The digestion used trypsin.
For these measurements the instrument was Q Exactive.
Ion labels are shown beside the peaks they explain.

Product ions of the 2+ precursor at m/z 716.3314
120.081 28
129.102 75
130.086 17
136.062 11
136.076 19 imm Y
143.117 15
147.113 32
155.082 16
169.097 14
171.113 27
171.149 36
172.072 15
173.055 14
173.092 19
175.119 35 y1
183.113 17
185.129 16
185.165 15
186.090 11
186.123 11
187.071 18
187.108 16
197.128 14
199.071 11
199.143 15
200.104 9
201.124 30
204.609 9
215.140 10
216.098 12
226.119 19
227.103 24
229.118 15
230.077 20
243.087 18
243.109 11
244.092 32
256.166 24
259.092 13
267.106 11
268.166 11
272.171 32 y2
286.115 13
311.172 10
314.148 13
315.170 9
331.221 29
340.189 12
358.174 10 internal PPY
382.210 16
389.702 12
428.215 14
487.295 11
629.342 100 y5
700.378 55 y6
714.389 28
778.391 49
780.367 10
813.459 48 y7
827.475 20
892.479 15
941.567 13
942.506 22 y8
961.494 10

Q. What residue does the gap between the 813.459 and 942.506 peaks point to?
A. Spacing 129.047 -> glutamate (E), residue mass 129.043.

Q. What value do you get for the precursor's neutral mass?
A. 1430.648 Da, which is the difference m/z − 1.00728 multiplied by 2.

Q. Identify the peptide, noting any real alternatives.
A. MDNEEIAPPYPR
Confidence: almost certain

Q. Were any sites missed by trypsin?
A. No.

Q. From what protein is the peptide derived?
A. Probable dipeptidyl peptidase 4 (dpp4, Q4WPH9, Aspergillus fumigatus), residues 231 to 242.

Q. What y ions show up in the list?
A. y1, y2, y5, y6, y7 and y8.

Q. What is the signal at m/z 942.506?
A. Ion: y8. m/z: 942.506. Corresponds to the last 8 residues (EIAPPYPR), charge 1+.